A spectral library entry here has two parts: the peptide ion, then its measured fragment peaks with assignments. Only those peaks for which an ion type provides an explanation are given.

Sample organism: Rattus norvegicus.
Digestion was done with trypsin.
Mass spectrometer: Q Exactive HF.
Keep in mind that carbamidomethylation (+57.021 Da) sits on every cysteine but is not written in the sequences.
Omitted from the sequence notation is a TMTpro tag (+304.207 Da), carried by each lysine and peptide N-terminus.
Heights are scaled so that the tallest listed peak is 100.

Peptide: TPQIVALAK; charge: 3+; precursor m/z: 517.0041
#1 143.118,2 (internal-VA-CO)
#2 157.133,5 (internal-AL-CO)
#3 171.113,2 (internal-VA)
#4 185.128,3 (internal-AL)
#5 185.165,1 (internal-IV-CO)
#6 213.160,1 (internal-IV)
#7 226.119,6 (internal-PQ)
#8 284.197,1 (internal-IVA)
#9 305.214,8 (whole tag)
#10 378.267,1 (a1)
#11 406.262,29 (b1)
#12 451.320,32 (y1)
#13 503.315,1 (b2)
#14 522.357,40 (y2)
#15 603.378,6 (a3)
#16 613.361,1 (b3-H2O)
#17 631.373,100 (b3)
#18 635.441,18 (y3)
#19 706.478,20 (y4)
#20 716.462,7 (a4)
#21 727.430,2 (b4-NH3)
#22 744.457,61 (b4)
#23 805.546,4 (y5)
#24 843.525,10 (b5)
#25 914.562,6 (b6)
ID confidence: confident

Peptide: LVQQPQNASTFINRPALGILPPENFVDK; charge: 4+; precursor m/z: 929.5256
#1 120.081,6 (F immonium)
#2 226.119,4 (internal-QP)
#3 305.214,3 (whole tag)
#4 324.155,4 (internal-PPE)
#5 340.161,3 (internal-PQN)
#6 341.145,3 (internal-PEN)
#7 418.298,11 (b1)
#8 438.198,6 (internal-PPEN)
#9 451.320,21 (y1)
#10 517.367,13 (b2)
#11 566.347,23 (y2)
#12 585.268,9 (internal-PPENF)
#13 616.829,3 (y8-NH3^2+)
#14 645.426,14 (b3)
#15 665.416,18 (y3)
#16 684.336,3 (internal-PPENFV)
#17 745.489,4 (a4)
#18 773.484,37 (b4)
#19 812.484,6 (y4)
#20 998.596,3 (b6)
#21 1055.568,2 (y6)
#22 1152.623,15 (y7)
#23 1183.676,15 (b8)
#24 1249.675,100 (y8)
#25 1902.053,7 (b14)
#26 2070.144,3 (b16)
#27 2223.230,6 (b18-NH3)
#28 2335.302,6 (b19-H2O)
#29 2448.393,7 (b20-H2O)
ID confidence: confident

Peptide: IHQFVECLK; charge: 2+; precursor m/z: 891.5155
#1 110.071,5 (H immonium)
#2 266.125,4 (internal-HQ)
#3 305.214,12 (whole tag)
#4 390.303,13 (a1)
#5 418.298,31 (b1)
#6 451.320,16 (y1)
#7 512.261,2 (internal-HQFV)
#8 527.362,5 (a2)
#9 555.357,18 (b2)
#10 564.404,7 (y2)
#11 655.421,4 (a3)
#12 682.870,6 (y8^2+)
#13 683.416,20 (b3)
#14 724.435,15 (y3)
#15 802.489,5 (a4)
#16 830.484,19 (b4)
#17 835.466,3 (y4-H2O)
#18 853.477,19 (y4)
#19 882.510,3 (precursor-H2O^2+)
#20 883.002,4 (precursor-NH3^2+)
#21 901.557,4 (a5)
#22 929.553,15 (b5)
#23 952.546,14 (y5)
#24 1030.600,2 (a6)
#25 1058.595,15 (b6)
#26 1099.615,21 (y6)
#27 1190.633,3 (a7)
#28 1210.648,7 (y7-NH3)
#29 1218.627,8 (b7)
#30 1227.673,13 (y7)
#31 1303.717,3 (a8)
#32 1331.710,8 (b8)
#33 1364.732,24 (y8)
#34 1782.022,100 (precursor)
ID confidence: confident